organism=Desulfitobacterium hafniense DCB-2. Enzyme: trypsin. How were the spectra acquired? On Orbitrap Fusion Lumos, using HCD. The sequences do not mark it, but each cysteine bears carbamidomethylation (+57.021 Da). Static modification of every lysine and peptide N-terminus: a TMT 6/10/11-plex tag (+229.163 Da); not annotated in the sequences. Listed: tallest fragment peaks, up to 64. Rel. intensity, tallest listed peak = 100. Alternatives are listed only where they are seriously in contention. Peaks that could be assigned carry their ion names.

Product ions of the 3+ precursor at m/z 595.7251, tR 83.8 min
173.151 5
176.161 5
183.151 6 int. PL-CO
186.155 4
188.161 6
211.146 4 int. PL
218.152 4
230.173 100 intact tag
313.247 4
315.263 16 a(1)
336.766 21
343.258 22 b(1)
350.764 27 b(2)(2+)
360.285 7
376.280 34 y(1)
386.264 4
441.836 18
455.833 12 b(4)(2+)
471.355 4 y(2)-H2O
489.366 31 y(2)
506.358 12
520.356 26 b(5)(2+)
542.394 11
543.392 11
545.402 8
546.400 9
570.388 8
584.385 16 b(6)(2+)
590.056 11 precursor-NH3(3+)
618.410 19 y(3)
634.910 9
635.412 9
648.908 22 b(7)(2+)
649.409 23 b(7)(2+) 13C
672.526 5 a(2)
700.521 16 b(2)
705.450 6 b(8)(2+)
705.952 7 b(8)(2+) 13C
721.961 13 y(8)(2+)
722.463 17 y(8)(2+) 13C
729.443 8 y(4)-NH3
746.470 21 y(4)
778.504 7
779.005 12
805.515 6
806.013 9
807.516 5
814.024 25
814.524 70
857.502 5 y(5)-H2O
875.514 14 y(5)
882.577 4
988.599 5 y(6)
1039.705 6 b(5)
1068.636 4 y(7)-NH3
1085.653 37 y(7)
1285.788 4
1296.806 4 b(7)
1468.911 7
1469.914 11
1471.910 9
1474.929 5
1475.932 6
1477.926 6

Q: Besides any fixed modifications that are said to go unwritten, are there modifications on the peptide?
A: No, there is none to report.

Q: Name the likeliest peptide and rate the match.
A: LKPLEQELK
Assignment confidence: very high, 99%

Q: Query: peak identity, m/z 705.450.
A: The peak at m/z 705.450 belongs to b(8)(2+), i.e. the first 8 residues (LKPLEQEL), charge 2+.

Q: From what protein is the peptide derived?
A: Uncharacterized protein (Dhaf_1738, B8FPX0), residues 38 to 46.